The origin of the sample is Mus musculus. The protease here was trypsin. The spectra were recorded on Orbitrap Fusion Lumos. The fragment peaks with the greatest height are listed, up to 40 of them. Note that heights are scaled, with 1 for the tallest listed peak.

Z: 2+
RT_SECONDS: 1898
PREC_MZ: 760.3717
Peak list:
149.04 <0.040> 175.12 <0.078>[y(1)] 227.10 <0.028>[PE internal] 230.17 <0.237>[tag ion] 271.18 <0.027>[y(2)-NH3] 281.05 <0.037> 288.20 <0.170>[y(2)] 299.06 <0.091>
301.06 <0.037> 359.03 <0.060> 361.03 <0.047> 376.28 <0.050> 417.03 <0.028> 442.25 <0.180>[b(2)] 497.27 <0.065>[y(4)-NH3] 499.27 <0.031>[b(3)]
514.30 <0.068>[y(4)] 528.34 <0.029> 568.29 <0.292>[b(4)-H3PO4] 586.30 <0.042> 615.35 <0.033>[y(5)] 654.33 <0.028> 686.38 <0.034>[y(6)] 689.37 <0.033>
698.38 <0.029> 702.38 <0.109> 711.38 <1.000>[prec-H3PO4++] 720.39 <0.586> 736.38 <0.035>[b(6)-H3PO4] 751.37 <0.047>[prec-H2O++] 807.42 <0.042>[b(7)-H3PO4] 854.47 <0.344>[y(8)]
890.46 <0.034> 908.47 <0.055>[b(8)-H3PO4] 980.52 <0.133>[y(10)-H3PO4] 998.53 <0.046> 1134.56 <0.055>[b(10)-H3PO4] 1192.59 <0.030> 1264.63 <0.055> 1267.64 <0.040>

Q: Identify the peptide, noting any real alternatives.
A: (tmt)-PDGS(ph)PAATPEIR (99%)